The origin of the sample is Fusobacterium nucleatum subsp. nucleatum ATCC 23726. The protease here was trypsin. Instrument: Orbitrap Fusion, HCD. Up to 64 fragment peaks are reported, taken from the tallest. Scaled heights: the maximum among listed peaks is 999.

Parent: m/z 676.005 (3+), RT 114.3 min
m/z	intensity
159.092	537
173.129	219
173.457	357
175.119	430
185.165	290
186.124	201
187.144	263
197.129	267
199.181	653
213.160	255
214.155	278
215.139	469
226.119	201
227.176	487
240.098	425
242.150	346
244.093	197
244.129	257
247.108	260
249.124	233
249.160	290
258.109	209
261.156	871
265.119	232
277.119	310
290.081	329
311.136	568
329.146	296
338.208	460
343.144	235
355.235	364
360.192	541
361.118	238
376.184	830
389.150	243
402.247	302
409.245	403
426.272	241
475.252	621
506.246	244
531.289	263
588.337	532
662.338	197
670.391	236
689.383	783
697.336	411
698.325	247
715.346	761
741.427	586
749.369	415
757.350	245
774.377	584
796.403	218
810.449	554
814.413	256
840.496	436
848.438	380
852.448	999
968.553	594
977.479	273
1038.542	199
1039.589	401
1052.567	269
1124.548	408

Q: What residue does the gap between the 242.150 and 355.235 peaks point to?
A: Gap 113.085: leucine or isoleucine (L/I), residue mass 113.084.

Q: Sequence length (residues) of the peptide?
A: Residues: 17.

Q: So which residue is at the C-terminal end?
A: K, lysine.

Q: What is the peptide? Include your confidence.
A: QLLAC(+57.02)EVC(+57.02)SIYTLVDNK
Probability: 99%

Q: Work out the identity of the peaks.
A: y2 at 261.156, y3 at 376.184, y4 at 475.252, y5 at 588.337, y6 at 689.383, y7 at 852.448, y9 at 1052.567, b2 at 242.150, b3 at 355.235, b4 at 426.272, b6 at 715.346, b7 at 814.413, y2-NH3 at 244.129, b3-NH3 at 338.208, b4-NH3 at 409.245, b6-H2O at 697.336, b6-NH3 at 698.325, b7-H2O at 796.403, a2 at 214.155, internal VDN at 329.146, internal AC(+57.02)E at 361.118, internal C(+57.02)EV at 389.150

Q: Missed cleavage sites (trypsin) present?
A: No.

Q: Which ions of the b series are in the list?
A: b2, b3, b4, b6 and b7.

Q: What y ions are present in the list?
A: y2, y3, y4, y5, y6, y7 and y9.

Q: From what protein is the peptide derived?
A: Uncharacterized protein (HMPREF0397_0705, D5RBX0), residues 182 to 198.